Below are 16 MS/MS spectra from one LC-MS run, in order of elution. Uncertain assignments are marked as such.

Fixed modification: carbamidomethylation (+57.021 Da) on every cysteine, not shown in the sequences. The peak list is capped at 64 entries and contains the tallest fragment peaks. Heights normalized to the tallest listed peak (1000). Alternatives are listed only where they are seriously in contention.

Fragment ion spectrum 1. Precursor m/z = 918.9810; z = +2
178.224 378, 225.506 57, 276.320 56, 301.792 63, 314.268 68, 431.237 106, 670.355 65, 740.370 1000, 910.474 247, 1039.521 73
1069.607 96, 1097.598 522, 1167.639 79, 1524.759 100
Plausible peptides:
  AK(+114.04)IQDKEGIPPDQQR - 0.50
  AKIQDK(+114.04)EGIPPDQQR - 0.35
Fragment annotation for the first candidate: y3 = 431.237, b5 = 670.355, y6 = 740.370, y8 = 910.474, y9 = 1039.521, a9 = 1069.607, b9 = 1097.598

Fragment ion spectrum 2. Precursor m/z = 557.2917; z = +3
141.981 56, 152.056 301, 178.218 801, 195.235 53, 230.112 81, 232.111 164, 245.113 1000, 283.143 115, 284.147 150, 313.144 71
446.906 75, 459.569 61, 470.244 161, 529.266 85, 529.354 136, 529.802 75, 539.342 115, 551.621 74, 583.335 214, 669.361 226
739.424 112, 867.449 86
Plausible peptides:
  QGFPMK(+114.04)QGVLTHGR - 0.90
Fragment annotation: y4 = 470.244, p-17^3 = 551.621, y5 = 583.335, y11^2 = 669.361, y7 = 739.424

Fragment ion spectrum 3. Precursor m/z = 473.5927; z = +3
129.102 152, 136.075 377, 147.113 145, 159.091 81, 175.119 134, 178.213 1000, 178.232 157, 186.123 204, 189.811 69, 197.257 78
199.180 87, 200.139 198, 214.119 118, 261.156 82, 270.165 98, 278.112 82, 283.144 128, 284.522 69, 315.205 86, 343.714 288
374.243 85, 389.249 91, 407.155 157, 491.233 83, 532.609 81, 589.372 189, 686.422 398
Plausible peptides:
  NVNYEIPSLK(+114.04)K - 0.98
Fragment annotation: y1-18 = 129.102, imm(Y) = 136.075, y1 = 147.113, a2 = 186.123, b2 = 214.119, internal NY = 278.112, y5^2 = 343.714, y2 = 389.249, internal NYE = 407.155, b4 = 491.233, y4 = 589.372, y5 = 686.422

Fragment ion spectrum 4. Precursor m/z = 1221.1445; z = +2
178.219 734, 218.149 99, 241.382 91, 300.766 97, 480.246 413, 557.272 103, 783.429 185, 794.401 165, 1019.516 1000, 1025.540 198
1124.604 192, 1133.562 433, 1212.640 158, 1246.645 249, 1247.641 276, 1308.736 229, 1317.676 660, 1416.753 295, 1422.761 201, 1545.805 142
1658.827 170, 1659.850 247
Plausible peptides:
  LIGDAAK(+114.04)NQVALNPQNTVFDAK - 0.90
Fragment annotation: y2 = 218.149, y4 = 480.246, b7 = 783.429, y7 = 794.401, y9 = 1019.516, b9 = 1025.540, b10 = 1124.604, y10 = 1133.562, p-17^2 = 1212.640, y11 = 1246.645, y11 isotope = 1247.641, b12 = 1308.736, y12 = 1317.676, y13 = 1416.753, b13 = 1422.761, y15 = 1658.827

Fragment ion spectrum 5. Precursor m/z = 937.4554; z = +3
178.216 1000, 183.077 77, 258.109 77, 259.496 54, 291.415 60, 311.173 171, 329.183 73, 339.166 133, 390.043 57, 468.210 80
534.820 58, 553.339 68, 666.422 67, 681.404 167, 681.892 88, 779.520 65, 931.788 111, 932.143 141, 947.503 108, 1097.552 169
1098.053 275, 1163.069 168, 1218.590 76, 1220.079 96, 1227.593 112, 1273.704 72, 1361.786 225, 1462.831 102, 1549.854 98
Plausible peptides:
  EAGVEMGDEDDLSTPNEK(+114.04)LLGHLVK - 0.90
Fragment annotation: b2-18 = 183.077, b3 = 258.109, b4-18 = 339.166, b5-18 = 468.210, y5 = 553.339, y6 = 666.422, y11^2 = 681.404, y7 = 779.520, p-17^3 = 931.788, y19^2 = 1097.552, y19^2 isotope = 1098.053, y20^2 = 1163.069, y21-18^2 = 1218.590, y21^2 = 1227.593, y11 = 1361.786, y12 = 1462.831, y13 = 1549.854

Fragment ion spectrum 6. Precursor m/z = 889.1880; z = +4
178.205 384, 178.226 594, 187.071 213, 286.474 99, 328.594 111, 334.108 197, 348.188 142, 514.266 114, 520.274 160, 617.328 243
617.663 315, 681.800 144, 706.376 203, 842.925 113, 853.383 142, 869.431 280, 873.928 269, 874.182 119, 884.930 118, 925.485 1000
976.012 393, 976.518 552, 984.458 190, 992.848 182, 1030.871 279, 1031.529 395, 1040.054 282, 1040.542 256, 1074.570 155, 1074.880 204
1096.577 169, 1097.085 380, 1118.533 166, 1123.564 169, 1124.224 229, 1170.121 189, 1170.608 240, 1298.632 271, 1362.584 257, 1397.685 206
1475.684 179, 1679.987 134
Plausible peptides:
  GEM(+15.99)MDLQHGSLFLQTPK(+114.04)IVADKDYSVTANSK - 0.80
  GEMM(+15.99)DLQHGSLFLQTPK(+114.04)IVADKDYSVTANSK - 0.05
Fragment annotation for the first candidate: b2 = 187.071, b3 = 334.108, y3 = 348.188, y5 = 520.274, y16^3 = 617.328, y16^3 isotope = 617.663, b12^2 = 681.800, y7 = 706.376, y8 = 869.431, p-17^4 = 884.930, y16^2 = 925.485, y17^2 = 976.012, y17^2 isotope = 976.518, y9 = 984.458, y18-17^2 = 1031.529, y18^2 = 1040.054, y19^2 = 1096.577, y19^2 isotope = 1097.085, y20^2 = 1170.121, y12 = 1298.632, b12 = 1362.584, y13 = 1397.685, b13 = 1475.684

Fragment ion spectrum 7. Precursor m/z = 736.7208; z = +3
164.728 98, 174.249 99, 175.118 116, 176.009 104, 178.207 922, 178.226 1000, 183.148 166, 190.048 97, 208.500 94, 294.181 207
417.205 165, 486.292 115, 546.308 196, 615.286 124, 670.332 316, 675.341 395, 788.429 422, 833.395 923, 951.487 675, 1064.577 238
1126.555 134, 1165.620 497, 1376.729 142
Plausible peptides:
  HSQFIGYPITLYLEK(+114.04)ER - 0.50
  HSQFLGYPITLYLEK(+114.04)ER - 0.50
Fragment annotation for the first candidate: y1 = 175.118, b7^2 = 417.205, y3 = 546.308, b6 = 670.332, y4 = 675.341, y5 = 788.429, b7 = 833.395, y6 = 951.487, y7 = 1064.577, b10-18 = 1126.555, y8 = 1165.620

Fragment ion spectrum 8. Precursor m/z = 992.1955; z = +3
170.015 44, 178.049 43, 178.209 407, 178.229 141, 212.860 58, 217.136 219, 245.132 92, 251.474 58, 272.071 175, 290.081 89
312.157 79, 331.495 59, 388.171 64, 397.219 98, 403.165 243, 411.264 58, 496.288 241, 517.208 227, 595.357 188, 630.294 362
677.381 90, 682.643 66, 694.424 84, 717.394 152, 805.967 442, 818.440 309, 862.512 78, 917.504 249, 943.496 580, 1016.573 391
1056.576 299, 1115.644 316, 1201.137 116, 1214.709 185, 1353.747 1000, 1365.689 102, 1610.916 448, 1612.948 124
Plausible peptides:
  MLSSGVCTSTVQLPGK(+114.04)VVVVTGANTGIGK - 0.90
Fragment annotation: a2 = 217.136, b2 = 245.132, internal PGK(+114.04) = 397.219, internal PGK(+114.04)V = 496.288, internal PGK(+114.04)VV = 595.357, internal PGK(+114.04)VVV = 694.424, y8 = 717.394, y16^2 = 805.967, y9 = 818.440, y17^2 = 862.512, y10 = 917.504, y11 = 1016.573, y12 = 1115.644, y13 = 1214.709, y16 = 1610.916

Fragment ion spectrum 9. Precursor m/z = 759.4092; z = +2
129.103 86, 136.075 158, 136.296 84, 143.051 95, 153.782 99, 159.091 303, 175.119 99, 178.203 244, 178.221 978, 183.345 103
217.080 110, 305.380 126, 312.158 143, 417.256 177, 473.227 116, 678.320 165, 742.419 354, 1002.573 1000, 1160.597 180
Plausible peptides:
  ESLWPFLIDK(+114.04)R - 0.90
Fragment annotation: imm(W) = 159.091, y1 = 175.119, b2 = 217.080, b3-18 = 312.158, y2 = 417.256, y7 = 1002.573

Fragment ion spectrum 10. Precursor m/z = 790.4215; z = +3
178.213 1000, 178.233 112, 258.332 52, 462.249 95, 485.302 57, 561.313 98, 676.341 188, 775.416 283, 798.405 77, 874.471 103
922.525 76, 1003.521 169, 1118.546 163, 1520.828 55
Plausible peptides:
  KLSYVIAFSK(+114.04)DEVVDVTWR - 0.85
  K(+114.04)LSYVIAFSKDEVVDVTWR - 0.05
Fragment annotation for the first candidate: y3 = 462.249, y4 = 561.313, y5 = 676.341, y6 = 775.416, y7 = 874.471, b8 = 922.525, y8 = 1003.521, y9 = 1118.546

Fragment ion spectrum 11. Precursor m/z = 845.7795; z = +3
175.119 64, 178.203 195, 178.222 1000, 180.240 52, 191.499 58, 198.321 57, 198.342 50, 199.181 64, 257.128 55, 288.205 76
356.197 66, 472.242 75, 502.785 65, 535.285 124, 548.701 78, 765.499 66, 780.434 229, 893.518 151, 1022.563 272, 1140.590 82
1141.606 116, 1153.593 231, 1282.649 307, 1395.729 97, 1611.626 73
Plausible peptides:
  AIKNDSVVAGGGAIEMELSK(+114.04)YLR - 0.90
Fragment annotation: y1 = 175.119, y2 = 288.205, y7-18^2 = 502.785, b12^2 = 535.285, y5 = 780.434, y6 = 893.518, y7 = 1022.563, b13 = 1140.590, y8 = 1153.593, y9 = 1282.649, y10 = 1395.729

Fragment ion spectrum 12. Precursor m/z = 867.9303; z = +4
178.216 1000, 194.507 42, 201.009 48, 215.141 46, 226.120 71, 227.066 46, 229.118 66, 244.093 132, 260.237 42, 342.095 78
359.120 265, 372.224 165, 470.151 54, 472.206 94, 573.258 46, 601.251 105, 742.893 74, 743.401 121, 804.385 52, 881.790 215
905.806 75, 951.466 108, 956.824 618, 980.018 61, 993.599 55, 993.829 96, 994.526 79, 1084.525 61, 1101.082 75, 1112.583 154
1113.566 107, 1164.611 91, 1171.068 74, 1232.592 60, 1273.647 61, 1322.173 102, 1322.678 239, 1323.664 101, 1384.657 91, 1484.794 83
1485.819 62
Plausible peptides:
  DQDLEPGAPSMGAK(+114.04)SLCIPFKPLCELQPGAK - 0.85
Fragment annotation: internal QP = 226.120, b2-17 = 227.066, internal DL = 229.118, b2 = 244.093, b3-17 = 342.095, b3 = 359.120, y4 = 372.224, b4 = 472.206, b5 = 601.251, y13^2 = 742.893, y23^3 = 881.790, y26^3 = 956.824, b29^3 = 1084.525, y10 = 1112.583, y20^2 = 1164.611, y22^2 = 1273.647, y23^2 = 1322.173, y23^2 isotope = 1322.678, y13 = 1484.794

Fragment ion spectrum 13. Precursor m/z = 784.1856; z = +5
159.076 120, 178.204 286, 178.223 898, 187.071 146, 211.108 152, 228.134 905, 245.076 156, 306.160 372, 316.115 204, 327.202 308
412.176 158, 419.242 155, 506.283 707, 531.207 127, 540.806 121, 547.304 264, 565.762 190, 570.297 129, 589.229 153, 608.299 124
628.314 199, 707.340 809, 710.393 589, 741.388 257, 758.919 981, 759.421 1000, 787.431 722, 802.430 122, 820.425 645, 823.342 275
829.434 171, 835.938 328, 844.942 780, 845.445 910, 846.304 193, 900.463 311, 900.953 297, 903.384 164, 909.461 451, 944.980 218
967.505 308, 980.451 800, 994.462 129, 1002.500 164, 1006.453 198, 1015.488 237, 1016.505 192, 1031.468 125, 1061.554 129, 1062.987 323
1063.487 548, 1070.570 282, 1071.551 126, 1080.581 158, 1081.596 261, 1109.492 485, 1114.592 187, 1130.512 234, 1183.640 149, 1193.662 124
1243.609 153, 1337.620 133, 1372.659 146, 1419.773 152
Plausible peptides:
  LNVWDLSK(+114.04)IGEEQSAEDAEDGPPELLFIHGGHTAK - 0.99
Fragment annotation: internal SA = 159.076, internal GE = 187.071, b2-17 = 211.108, b2 = 228.134, internal ED = 245.076, internal GEE = 316.115, b3 = 327.202, y14^3 = 506.283, y10^2 = 540.806, y6 = 570.297, b5 = 628.314, y13^2 = 710.393, b6 = 741.388, y14^2 = 758.919, y14^2 isotope = 759.421, y15^2 = 787.431, y8-18 = 802.430, y16-18^2 = 835.938, y16^2 = 844.942, y16^2 isotope = 845.445, y17-18^2 = 900.463, y17-17^2 = 900.953, y17^2 = 909.461, y18^2 = 944.980, y9 = 967.505, y19^2 = 1002.500, b17-17^2 = 1006.453, b8 = 1070.570, y10 = 1080.581, b9 = 1183.640, y11 = 1193.662, y13 = 1419.773

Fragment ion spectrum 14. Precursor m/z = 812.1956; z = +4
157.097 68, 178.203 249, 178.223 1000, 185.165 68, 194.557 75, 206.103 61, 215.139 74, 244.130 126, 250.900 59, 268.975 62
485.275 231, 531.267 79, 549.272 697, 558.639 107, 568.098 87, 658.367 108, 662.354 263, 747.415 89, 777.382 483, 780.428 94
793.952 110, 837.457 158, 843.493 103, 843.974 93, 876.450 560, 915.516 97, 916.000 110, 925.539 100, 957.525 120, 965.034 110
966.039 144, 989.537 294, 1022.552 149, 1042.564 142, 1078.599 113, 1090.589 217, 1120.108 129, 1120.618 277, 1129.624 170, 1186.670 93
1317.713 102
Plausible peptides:
  GVSPEPIHLK(+114.04)IFSPNVVNLTLVDLPGM(+15.99)TK - 0.90
Fragment annotation: b2 = 157.097, internal LT = 215.139, b3 = 244.130, y5-64 = 485.275, y5 = 549.272, y6 = 662.354, y7 = 777.382, y8 = 876.450, y9-64 = 925.539, b17^2 = 965.034, y9 = 989.537, b19^2 = 1078.599, y10 = 1090.589, b20-18^2 = 1120.108, b20-17^2 = 1120.618, y12 = 1317.713

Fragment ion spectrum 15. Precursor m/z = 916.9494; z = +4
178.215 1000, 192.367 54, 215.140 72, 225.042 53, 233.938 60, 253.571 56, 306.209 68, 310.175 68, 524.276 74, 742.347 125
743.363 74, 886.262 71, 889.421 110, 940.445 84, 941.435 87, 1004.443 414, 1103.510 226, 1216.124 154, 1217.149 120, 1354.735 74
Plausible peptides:
  EIYNEK(+114.04)ELLQGKLDLLSDTNMVDFAM(+15.99)DVYK - 0.35
  EIYNEKELLQGK(+114.04)LDLLSDTNMVDFAM(+15.99)DVYK - 0.25
Fragment annotation for the first candidate: a2 = 215.140, y2 = 310.175, y4 = 524.276, y6 = 742.347, y7 = 889.421, y8-64 = 940.445, y8 = 1004.443, y9 = 1103.510, b20^2 = 1216.124

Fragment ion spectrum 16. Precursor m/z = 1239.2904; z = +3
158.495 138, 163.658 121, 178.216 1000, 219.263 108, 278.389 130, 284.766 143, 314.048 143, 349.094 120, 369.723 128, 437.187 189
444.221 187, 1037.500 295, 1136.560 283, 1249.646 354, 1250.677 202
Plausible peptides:
  LCYVGYNIEQEQK(+114.04)LALETTVLVESYTLPDGR - 0.60
Fragment annotation: b3 = 437.187, y4 = 444.221, y9 = 1037.500, y10 = 1136.560, y11 = 1249.646

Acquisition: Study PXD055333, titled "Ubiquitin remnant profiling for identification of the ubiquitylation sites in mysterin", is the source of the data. Organism(s): Homo sapiens. Cleaved with trypsin. Note that the data were acquired on Orbitrap Fusion Lumos with HCD fragmentation.